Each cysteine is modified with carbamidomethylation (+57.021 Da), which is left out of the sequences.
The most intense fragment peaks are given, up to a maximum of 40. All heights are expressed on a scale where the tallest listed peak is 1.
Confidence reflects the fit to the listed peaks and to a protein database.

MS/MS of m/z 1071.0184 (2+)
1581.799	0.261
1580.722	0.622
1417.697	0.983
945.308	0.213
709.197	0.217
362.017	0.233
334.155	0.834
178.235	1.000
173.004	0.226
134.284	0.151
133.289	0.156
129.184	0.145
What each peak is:
1417.697  y14
334.155  b2
Peptide candidates:
1. FWVQYGDESTAAELAGIQR | 60%
2. something unlisted | 40%

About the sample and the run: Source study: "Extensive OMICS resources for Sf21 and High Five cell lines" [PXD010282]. The study's record names Spodoptera frugiperda and Trichoplusia ni. Recorded for this sample: strain: High Five; material: cells; extract: tryptic peptides, high pH reversed-phase prefractionated; method: MaxQuant Andromeda peak list, HCD FTMS. Proteins were digested with trypsin. Note that fragments of known charge are reported as if singly charged.